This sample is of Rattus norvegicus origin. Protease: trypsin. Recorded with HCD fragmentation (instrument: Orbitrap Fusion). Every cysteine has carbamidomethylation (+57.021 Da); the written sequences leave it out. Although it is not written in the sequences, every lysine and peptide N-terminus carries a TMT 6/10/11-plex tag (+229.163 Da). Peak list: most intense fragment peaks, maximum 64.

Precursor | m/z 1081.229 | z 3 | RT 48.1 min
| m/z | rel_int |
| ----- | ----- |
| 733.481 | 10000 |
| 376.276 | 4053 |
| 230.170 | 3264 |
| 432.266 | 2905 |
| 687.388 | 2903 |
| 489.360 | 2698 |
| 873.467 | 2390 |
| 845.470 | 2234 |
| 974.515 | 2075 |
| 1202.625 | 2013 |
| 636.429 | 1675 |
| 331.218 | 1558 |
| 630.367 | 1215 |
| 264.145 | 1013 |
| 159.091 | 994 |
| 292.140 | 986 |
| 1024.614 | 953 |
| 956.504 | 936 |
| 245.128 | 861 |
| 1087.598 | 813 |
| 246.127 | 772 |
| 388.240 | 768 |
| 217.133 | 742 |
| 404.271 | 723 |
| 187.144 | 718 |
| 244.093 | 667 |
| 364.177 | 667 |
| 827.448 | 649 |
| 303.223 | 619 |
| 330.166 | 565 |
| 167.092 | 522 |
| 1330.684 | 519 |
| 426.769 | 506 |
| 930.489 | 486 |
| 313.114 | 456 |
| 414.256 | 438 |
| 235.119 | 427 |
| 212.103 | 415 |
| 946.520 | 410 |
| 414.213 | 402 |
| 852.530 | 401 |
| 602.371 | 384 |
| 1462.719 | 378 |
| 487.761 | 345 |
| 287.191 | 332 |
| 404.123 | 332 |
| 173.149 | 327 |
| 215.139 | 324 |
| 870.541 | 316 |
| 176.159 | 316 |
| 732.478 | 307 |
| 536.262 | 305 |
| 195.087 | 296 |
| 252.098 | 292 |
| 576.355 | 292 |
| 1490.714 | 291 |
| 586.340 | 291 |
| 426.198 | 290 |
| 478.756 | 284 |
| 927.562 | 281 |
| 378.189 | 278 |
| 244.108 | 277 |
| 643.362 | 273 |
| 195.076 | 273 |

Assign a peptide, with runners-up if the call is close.
TTPTGWTLDQCIQTGVDNPGHPFIK
Confidence in the match: 0.99
Other contenders: none found

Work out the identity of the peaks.
y4 733.481; y1 376.276; whole tag 230.170; b2 432.266; b5 687.388; y2 489.360; b6 873.467; a6 845.470; b7 974.515; b9 1202.625; y3 636.429; b1 331.218; b4 630.367; W immonium 159.091; int(PGH) 292.140; y7 1024.614; y15^2+ 956.504; int(PF) 245.128; b8 1087.598; int(PF-CO) 217.133; a2 404.271; int(TL-CO) 187.144; int(DQ) 244.093; a1 303.223; int(TLD) 330.166; int(GH-CO) 167.092; b10 1330.684; b2-H2O 414.256; int(HP) 235.119; int(NP) 212.103; a7 946.520; a4 602.371; a11 1462.719; int(DQC) 404.123; int(TL) 215.139; y5 870.541; int(PGHPF) 536.262; int(GH) 195.087; b11 1490.714; int(VDNP) 426.198; y6 927.562; int(GW) 244.108

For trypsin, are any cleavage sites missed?
No missed sites.

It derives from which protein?
Creatine kinase U-type, mitochondrial (Ckmt1, P25809), residues 80 to 104.